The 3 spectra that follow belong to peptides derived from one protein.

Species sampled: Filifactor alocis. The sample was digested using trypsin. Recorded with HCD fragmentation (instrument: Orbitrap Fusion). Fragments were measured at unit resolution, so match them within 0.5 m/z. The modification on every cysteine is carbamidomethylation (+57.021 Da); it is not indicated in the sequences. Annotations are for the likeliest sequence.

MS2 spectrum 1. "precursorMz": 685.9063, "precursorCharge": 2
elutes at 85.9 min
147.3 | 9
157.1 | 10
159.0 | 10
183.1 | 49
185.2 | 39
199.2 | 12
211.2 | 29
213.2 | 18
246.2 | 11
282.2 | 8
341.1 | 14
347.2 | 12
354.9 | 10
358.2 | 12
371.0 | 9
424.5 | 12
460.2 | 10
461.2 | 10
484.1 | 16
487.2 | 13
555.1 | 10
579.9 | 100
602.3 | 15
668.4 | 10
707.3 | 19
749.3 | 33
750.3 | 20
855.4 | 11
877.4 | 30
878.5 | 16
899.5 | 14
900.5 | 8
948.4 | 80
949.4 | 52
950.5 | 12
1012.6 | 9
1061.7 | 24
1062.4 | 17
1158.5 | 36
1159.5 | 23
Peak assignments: y1 +K 147.3; y6 707.3; y8 +GL 877.4; y9 +A 948.4; y10 +L 1061.7; y11 +P 1158.5; y11^2 579.9; b2 +IV 213.2; a2 185.2; a3 282.2; y8 M+1 878.5; y9 M+1 949.4; y11 M+1 1159.5
Putative peptide: IVPLAGLFVQGEK
Estimated confidence: very high
Also possible: none close

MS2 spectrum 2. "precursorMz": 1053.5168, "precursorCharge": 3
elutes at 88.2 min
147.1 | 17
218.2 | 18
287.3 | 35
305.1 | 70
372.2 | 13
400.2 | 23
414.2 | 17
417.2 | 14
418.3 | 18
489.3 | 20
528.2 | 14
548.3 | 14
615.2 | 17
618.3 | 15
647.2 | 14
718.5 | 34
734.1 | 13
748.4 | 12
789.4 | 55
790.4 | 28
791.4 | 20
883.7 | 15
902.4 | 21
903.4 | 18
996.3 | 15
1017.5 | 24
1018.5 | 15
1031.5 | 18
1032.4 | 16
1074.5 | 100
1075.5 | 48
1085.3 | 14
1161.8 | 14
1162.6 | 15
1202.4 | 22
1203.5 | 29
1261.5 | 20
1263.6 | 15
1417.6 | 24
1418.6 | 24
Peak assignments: y1 +K 147.1; y2 +A 218.2; y3 +S 305.1; y4 +I 418.3; y5 +A 489.3; y7 +TQ 718.5; y8 +A 789.4; y9 +I 902.4; y10 +D 1017.5; y11 +G 1074.5; y12 +Q 1202.4; y14 +SQ 1417.6; b3 +TAN 287.3; b4 +L 400.2; b5 +Q 528.2; b6 +S 615.2; b10 1031.5; b11 +M 1162.6; b12 +V 1261.5; b27-18^2 1418.6; a4 372.2; y8 M+1 790.4; y10 M+1 1018.5; y11 M+1 1075.5
Putative peptide: TANLQSPTFAMVTDTYSQQGDIATQAISAK
Estimated confidence: very high
Also possible: none close

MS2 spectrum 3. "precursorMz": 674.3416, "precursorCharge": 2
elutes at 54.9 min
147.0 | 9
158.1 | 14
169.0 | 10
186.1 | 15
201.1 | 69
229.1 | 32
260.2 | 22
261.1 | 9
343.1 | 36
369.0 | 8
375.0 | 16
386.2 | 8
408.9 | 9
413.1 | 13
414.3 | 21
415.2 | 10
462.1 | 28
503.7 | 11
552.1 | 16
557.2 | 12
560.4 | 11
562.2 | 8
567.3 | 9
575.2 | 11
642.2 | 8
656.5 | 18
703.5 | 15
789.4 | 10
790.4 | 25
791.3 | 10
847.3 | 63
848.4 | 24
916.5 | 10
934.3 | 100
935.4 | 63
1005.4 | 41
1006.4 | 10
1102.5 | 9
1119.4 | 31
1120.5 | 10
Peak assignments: y1 +K 147.0; y2 +I 260.2; y3 +D 375.0; y4 +S 462.1; y5 +L 575.2; y6 +Q 703.5; y7 +S 790.4; y8 +G 847.3; y9 +S 934.3; y10 +A 1005.4; y11 +N 1119.4; y11^2 560.4; b2 +DL 229.1; b3 +N 343.1; b4 +A 414.3; y5-18 557.2; y11-17 1102.5; a2 201.1; a4 386.2; y7 M+1 791.3; y8 M+1 848.4; y9 M+1 935.4; y10 M+1 1006.4; y11 M+1 1120.5
Putative peptide: DLNASGSQLSDIK
Estimated confidence: very high
Also possible: none close

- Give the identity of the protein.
  Phosphodiester glycosidase domain-containing protein (HMPREF0389_01367, D6GTC9).

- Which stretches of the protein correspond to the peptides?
  IVPLAGLFVQGEK (384-396), TANLQSPTFAMVTDTYSQQGDIATQAISAK (468-497), DLNASGSQLSDIK (623-635).

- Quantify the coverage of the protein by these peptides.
  The peptides include 56 of the 655 residues of the protein (9%).